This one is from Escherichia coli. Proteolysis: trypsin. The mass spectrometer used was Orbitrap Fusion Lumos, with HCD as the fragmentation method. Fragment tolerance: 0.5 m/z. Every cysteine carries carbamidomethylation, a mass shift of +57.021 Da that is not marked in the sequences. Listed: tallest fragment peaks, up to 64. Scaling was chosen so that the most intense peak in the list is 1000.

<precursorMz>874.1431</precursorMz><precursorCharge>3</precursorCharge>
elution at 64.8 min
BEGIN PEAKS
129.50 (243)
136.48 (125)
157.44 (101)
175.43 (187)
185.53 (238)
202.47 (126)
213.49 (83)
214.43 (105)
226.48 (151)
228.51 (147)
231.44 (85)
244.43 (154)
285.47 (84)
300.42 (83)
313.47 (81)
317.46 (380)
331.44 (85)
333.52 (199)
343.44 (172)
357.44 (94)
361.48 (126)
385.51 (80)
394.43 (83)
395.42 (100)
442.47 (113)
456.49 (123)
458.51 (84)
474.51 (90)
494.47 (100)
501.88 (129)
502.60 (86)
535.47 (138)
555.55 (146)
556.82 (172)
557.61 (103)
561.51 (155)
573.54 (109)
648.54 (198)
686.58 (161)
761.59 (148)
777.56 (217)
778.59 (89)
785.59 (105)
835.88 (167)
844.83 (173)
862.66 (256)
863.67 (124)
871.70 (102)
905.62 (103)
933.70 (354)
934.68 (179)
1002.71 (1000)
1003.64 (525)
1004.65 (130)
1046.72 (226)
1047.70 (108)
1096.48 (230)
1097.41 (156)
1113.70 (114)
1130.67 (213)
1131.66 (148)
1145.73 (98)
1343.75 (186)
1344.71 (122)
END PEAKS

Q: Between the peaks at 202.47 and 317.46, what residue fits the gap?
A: The gap comes to 114.99. The residue that fits is aspartate (D), residue mass 115.03.

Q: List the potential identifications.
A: SNDITALRPYLSDKLATLLSDASR
Confidence: 90%

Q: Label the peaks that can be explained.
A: 136.48 immonium Y; 175.43 y1; 202.47 b2; 317.46 b3; 333.52 y3; 535.47 y5; 648.54 y6; 761.59 y7; 835.88 b15-H2O++; 844.83 b15++; 862.66 y8; 863.67 y8 iso1; 871.70 b8; 933.70 y9; 934.68 y9 iso1; 1046.72 y10; 1047.70 y10 iso1; 1096.48 y20++; 1113.70 b10-H2O

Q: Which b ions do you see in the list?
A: b2, b3, b8 and b15.

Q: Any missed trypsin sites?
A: n = 1; after K14.

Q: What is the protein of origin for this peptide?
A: Uncharacterized lipoprotein YbjP (ybjP, P75818), residues 57 to 80.

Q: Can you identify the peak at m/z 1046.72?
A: m/z 1046.72: y10, the last 10 residues (LATLLSDASR), charge 1+.